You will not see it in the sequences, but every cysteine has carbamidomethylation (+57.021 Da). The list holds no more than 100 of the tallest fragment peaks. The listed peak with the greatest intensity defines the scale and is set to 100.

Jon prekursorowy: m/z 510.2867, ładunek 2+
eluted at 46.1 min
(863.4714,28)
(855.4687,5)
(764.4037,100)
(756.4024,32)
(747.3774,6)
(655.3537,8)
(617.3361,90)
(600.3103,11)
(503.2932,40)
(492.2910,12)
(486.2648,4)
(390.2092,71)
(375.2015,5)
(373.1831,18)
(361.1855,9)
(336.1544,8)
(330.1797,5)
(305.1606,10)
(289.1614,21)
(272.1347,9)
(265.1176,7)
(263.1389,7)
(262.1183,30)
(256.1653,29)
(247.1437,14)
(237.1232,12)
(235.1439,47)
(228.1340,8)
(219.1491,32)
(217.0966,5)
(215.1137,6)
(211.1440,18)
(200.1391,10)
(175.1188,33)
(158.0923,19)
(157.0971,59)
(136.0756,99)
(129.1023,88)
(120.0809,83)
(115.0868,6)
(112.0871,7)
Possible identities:
- GVVFNITGGR (prob. 99%)
Molecular formula: C45H74N14O13; Monoisotopic mass: 1018.5560 Da; Precursor error: +2.8 ppm; Bond coverage: 7 of 9; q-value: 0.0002; From protein: Cell division protein FtsZ (ftsZ, O85785); Location: 285-294
Peak assignments:
| m/z | ion |
|---|---|
| 175.1188 | y1 |
| 289.1614 | y3 |
| 390.2092 | y4 |
| 503.2932 | y5 |
| 617.3361 | y6 |
| 764.4037 | y7 |
| 863.4714 | y8 |
| 157.0971 | b2 |
| 256.1653 | b3 |
| 158.0923 | y1-17 |
| 215.1137 | y2-17 |
| 272.1347 | y3-17 |
| 373.1831 | y4-17 |
| 486.2648 | y5-17 |
| 600.3103 | y6-17 |
| 747.3774 | y7-17 |
| 129.1023 | a2 |
| 200.1391 | int NI-28 |
| 219.1491 | int VF-28 |
| 228.1340 | int NI |
| 247.1437 | int VF |
| 262.1183 | int FN |
| 361.1855 | int VFN |
| 375.2015 | int FNI |
| 112.0871 | immonium R-17 |
| 120.0809 | immonium F |

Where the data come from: The biological source of the sample is Synechococcus elongatus PCC 7942 = FACHB-805. The study examines how thylakoid membranes and photosynthetic complexes are formed in the cyanobacterium Synechococcus elongatus PCC 7942. Thylakoid biogenesis was modulated by light: cultures were grown 14 days under growth light or high light, then the high-light culture was moved to low light for 5 days. Thylakoid membrane proteomes were compared across these stages by label-free quantification. The proteins were cleaved with trypsin. Analysis was carried out on Q Exactive.